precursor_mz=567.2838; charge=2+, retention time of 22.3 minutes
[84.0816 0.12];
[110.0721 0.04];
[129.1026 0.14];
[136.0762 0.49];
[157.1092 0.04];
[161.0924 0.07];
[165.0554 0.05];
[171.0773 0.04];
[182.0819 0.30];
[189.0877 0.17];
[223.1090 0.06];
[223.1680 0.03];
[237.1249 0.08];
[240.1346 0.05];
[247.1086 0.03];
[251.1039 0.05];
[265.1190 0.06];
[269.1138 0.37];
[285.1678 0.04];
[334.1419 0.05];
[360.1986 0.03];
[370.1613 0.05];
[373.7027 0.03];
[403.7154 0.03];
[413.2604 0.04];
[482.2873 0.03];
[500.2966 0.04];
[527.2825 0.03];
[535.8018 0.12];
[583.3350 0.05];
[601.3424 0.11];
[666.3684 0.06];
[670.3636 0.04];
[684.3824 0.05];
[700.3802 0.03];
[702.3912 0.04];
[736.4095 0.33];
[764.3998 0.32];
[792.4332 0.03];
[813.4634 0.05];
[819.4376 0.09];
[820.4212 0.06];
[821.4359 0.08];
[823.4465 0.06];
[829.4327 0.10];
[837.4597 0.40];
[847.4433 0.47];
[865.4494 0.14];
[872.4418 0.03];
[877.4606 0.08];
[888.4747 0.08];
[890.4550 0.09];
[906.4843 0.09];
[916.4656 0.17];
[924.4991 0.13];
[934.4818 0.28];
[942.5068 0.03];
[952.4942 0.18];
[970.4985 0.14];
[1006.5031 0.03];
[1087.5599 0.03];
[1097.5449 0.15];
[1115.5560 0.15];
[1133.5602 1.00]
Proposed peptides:
#1 RQKSTYTSY - very strong
PTMs: none
Elemental formula: C49H76N14O17
Calculated mass: 1132.5513 Da
Intensity explained: 62%
Bonds covered: 7 of 8
From protein: Hepatocyte growth factor-regulated tyrosine kinase substrate (HGS, O14964)
Position in protein: 281-289
Residues whose order the peaks leave open: R1-Q2
What each peak is: 182.08 is y1, 269.11 is y2, 370.16 is y3, 285.17 is b2, 413.26 is b3, 500.30 is b4, 601.34 is b5, 764.40 is b6, 865.45 is b7, 952.49 is b8, 251.10 is y2-H2O, 482.29 is b4-H2O, 583.34 is b5-H2O, 373.70 is b6-H2O 2+, 847.44 is b7-H2O, 934.48 is b8-H2O, 736.41 is a6, 837.46 is a7, 1133.56 is precursor, 84.08 is immonium K-NH3, 136.08 is immonium Y

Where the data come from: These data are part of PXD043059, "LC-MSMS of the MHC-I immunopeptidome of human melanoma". Sample source (organism): Homo sapiens. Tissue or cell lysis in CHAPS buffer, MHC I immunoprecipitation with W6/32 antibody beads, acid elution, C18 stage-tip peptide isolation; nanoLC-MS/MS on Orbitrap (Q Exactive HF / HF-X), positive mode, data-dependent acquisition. Digestion enzyme: none used.